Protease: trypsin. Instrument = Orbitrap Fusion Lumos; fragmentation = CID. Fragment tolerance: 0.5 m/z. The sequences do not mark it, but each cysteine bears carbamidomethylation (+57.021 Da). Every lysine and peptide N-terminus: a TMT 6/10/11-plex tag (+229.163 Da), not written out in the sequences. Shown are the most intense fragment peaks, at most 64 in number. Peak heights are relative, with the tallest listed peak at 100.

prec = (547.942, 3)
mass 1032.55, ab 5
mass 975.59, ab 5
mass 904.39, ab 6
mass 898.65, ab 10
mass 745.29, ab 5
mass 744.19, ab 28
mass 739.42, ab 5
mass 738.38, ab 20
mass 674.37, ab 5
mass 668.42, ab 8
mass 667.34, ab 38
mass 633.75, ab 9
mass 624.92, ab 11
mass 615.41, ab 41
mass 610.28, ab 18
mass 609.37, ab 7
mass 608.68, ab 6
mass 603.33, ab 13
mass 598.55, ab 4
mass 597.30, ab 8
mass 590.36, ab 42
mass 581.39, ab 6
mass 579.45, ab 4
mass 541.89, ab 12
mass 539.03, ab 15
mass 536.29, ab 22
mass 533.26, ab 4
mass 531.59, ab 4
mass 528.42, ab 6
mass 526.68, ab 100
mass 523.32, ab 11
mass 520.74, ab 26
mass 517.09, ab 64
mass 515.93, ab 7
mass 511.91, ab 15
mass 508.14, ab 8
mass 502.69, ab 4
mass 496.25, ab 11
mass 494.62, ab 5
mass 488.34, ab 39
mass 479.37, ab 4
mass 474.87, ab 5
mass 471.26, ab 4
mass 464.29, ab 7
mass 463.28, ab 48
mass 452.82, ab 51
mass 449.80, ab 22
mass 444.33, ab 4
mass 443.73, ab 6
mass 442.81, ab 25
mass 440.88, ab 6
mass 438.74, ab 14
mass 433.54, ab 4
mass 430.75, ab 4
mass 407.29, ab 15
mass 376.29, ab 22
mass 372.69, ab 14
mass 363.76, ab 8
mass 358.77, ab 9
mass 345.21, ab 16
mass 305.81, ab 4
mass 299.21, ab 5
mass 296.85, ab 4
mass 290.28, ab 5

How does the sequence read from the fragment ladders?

The precursor has m/z 547.942 and charge 3+, which gives a neutral mass of 1640.804 Da.

y-ion ladder, read starting at the C-terminus, from H2O plus a proton (19.018):
y1 376.29: +357.27 = K(+229.16)
y2 463.28: +86.99 = S
y3 610.28: +147.00 = perhaps F, or M(+15.99)
y4 667.34: +57.06 = G
y5 738.38: +71.04 = A
From the end of the y ladder to the whole peptide (MH+): 903.43 = an unresolved gap

b ladder, read from the N-terminal end, beginning with a proton (1.007):
b2 496.25: +495.24 = a mass that would fit E + H, after taking off the terminal +229.16
b3 597.30: +101.05 = T
b5 904.39: +307.09 = a mass that would fit C(+57.02) + F, or C(+57.02) + M(+15.99)
b? 1032.55: +128.16 = a mass that would fit Q, or A + G
How far from the last b ion to MH+ minus water? 591.25 = an unresolved gap

From these steps alone: (495.24 Da)T(307.09 Da)AG(147.00 Da)SK.

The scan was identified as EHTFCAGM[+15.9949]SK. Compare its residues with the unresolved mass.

[+229.1629]-EH weighs 495.264, for the gap of 495.24.
FC[+57.0215] weighs 307.099, for the gap of 307.09.
M[+15.9949] weighs 147.035, for the gap of 147.00.
The whole peptide comes to 1640.806 Da, against 1640.804 measured.

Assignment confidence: 99%
Fragment ions: b_3++ (299.21), b_4++ (372.69), y_1+ (376.29), y_6++ (449.80), b_5++ (452.82), y_2+ (463.28), y_2+ iso1 (464.29), b_6++ (488.34), b_2+ (496.25), b_7++ (517.09), y_7++ (523.32), precursor-H2O+++ (541.89), b_8++ (590.36), b_3+ (597.30), y_3+ (610.28), b_9-H2O++ (624.92), y_4+ (667.34), y_4+ iso1 (668.42), y_5+ (738.38), y_5+ iso1 (739.42), b_5+ (904.39), b_7+ (1032.55)